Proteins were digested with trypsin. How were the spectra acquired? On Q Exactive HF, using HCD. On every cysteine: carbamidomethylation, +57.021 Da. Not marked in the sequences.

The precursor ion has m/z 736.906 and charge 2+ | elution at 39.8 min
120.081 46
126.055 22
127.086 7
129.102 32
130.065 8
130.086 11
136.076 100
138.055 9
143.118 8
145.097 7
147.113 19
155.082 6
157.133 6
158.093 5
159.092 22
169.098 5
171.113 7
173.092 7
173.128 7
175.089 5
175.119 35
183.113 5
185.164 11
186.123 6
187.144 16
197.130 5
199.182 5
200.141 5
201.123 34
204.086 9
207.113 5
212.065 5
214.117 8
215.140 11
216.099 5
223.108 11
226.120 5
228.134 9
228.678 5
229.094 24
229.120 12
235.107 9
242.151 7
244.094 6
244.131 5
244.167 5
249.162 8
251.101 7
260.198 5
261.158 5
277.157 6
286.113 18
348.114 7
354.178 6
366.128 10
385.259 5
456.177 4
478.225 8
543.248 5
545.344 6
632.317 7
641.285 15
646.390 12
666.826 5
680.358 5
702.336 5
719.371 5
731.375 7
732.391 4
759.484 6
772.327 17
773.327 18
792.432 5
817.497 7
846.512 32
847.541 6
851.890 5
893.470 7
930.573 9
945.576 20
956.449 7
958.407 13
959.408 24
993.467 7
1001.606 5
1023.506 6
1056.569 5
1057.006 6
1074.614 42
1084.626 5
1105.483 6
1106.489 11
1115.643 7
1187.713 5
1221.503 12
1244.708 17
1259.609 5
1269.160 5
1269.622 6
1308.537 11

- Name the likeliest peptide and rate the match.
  {"NNGIEVSLTGSIIR": "near certain"}

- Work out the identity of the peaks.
  y10 at 1074.61, y1 at 175.12, y8 at 846.51, b2 at 229.09, y9 at 945.58, b3 at 286.11, y12 at 1244.71, y6 at 646.39, y7 at 759.48, y5 at 545.34, b2-17 at 212.07, y1-17 at 158.09, y11 at 1187.71

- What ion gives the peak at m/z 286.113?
  At m/z 286.113 the ion is b3, which denotes the first 3 residues (NNG), charge 1+.

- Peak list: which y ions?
  y1, y5, y6, y7, y8, y9, y10, y11 and y12.

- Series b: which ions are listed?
  b2 and b3.